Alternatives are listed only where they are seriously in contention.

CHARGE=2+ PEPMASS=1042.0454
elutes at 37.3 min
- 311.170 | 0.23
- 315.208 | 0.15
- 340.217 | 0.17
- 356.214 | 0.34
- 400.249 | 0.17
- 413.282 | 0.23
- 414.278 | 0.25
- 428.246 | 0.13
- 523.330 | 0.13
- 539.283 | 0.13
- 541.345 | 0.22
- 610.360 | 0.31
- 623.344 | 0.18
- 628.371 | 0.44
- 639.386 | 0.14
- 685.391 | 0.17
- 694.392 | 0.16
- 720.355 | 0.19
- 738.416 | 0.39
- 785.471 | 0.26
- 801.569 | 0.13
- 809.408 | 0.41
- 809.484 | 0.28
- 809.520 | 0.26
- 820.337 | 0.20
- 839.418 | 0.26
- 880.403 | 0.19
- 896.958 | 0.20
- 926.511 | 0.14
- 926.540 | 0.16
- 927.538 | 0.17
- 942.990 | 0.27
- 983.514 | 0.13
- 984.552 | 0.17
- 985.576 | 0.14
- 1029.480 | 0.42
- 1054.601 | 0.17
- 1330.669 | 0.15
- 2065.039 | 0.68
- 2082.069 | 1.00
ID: TVIVQSGAGLGAGYADDVYVK
Confidence: probable
Mods: none | Molecular formula: C93H147N23O31 | Bonds covered: 8 of 20 | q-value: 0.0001 | From protein: Alanine dehydrogenase (CCNA_03689, A0A0H3CC84) | Protein positions: 32-52 | Precursor neutral mass: 2082.076 Da | Residues whose order the peaks leave open: T1-V4, A8-L10, G11-A12, G13-Y14, A15-D16, D17-K21
Ion assignments:
623.344 → y5
809.408 → y7
1029.480 → y9
413.282 → b4
541.345 → b5
628.371 → b6
685.391 → b7
926.540 → b10
1054.601 → b12
720.355 → y6-18
523.330 → b5-18
610.360 → b6-18
738.416 → b8-18
927.538 → b10 13C

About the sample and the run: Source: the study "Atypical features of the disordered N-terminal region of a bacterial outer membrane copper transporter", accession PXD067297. Organism(s): Caulobacter vibrioides NA1000. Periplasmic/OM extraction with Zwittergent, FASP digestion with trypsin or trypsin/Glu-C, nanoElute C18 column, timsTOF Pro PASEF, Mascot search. Sample details: strain: NA1000; medium: PYE. Proteins were digested with trypsin. Which instrument? timsTOF Pro.